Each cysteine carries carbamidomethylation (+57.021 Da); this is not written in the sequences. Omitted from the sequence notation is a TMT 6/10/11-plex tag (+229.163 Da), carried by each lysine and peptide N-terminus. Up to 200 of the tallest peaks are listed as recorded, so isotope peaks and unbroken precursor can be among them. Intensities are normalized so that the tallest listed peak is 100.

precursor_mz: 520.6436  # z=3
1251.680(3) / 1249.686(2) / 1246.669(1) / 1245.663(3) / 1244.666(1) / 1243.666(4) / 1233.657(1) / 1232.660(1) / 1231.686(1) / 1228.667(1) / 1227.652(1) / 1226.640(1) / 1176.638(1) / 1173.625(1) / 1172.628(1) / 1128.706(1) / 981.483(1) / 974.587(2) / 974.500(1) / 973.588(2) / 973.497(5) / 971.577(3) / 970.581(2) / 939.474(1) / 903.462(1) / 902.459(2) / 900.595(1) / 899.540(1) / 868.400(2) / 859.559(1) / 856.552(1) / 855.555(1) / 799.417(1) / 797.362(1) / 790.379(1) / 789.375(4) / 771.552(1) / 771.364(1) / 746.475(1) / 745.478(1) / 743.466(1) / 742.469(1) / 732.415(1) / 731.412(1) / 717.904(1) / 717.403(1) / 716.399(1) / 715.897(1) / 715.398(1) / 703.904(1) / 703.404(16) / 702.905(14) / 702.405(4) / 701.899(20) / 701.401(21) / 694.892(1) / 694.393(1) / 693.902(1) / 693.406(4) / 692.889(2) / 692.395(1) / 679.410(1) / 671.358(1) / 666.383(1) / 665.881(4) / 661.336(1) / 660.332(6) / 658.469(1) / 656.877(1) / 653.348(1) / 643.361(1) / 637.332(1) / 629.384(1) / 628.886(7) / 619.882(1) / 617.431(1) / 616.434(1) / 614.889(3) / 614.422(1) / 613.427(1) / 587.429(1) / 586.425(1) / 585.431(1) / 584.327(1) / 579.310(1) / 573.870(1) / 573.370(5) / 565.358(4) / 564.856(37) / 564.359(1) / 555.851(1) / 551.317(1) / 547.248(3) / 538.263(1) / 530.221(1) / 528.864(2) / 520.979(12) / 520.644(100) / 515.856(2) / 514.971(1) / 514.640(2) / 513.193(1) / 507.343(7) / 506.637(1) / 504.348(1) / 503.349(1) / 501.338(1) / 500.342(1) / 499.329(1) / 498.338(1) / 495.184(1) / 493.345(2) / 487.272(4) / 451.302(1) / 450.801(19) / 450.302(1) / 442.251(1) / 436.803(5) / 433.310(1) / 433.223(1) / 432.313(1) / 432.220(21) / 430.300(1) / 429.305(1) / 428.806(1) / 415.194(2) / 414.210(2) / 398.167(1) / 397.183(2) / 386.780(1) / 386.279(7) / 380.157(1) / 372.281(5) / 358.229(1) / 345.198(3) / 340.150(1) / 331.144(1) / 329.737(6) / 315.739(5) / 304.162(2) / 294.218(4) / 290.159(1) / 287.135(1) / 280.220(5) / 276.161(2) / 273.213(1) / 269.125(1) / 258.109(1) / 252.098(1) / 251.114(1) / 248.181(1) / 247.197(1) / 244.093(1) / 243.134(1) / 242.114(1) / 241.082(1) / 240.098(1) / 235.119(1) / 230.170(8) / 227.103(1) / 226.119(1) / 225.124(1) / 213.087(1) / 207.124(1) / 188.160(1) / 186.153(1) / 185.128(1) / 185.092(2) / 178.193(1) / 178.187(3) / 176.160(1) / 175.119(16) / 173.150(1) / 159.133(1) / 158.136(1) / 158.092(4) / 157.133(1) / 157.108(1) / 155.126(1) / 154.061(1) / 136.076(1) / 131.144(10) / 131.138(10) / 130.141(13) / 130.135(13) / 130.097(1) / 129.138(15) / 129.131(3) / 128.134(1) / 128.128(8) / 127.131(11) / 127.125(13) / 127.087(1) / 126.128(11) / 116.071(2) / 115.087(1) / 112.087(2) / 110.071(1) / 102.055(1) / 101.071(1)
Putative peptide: KALELDQER
Confidence: almost certain, 99%
Also possible: none close
Modified residues: only the fixed ones; Chemical formula: C62[13C]8H120N16[15N]2O21; Precursor error: +0.3 ppm; Bonds covered: 8 of 8; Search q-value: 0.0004; Protein match: Radixin (RDX, P35241); Position in protein: 371-379; Order taken from the database: none
Peaks accounted for: imm(Q) (101.071), imm(E) (102.055), imm(R-NH3) (112.087), tag reporter (126.128), tag reporter (127.125), tag reporter (127.131), tag reporter (128.128), tag reporter (128.134), tag reporter (129.131), tag reporter (129.138), tag reporter (130.135), tag reporter (130.141), tag reporter (131.138), tag reporter (131.144), y1-H2O (157.108), int AL-CO (157.133), y1-NH3 (158.092), y1 (175.119), int AL (185.128), int LE-H2O (225.124), tag ion (230.170), int QE-H2O (240.098), int LE (243.134), int DQ (244.093), int QE (258.109), y2-NH3 (287.135), b1++ (294.218), y2 (304.162), b2++ (329.737), b3++ (386.279), b3++ isotope (386.780), y3-H2O (414.210), y3-NH3 (415.194), y3 (432.220), y3 isotope (433.223), b4++ (450.801), b4++ isotope (451.302), b5-H2O++ (498.338), b5++ (507.343), precursor-H2O+++ (514.640), precursor-H2O+++ isotope (514.971), precursor+++ (520.644), precursor+++ isotope (520.979), y4-NH3 (530.221), y4 (547.248), b6-H2O++ (555.851), b6++ (564.856), b6++ isotope (565.358), b1 (587.429), b7-H2O++ (619.882), b7++ (628.886), b7++ isotope (629.384), b2 (658.469), y5 (660.332), y5 isotope (661.336), b8++ (693.406), b8++ isotope (693.902), y6-H2O (771.364), b3 (771.552), y6 (789.375), y6 isotope (790.379), b4 (900.595), y7 (902.459), y7 isotope (903.462), y8 (973.497), y8 isotope (974.500), b6 (1128.706)

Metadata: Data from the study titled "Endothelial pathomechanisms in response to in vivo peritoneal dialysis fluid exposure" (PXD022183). Organism of origin: Homo sapiens. The proteins underwent trypsin digestion. Recorded with HCD fragmentation (instrument: Q Exactive).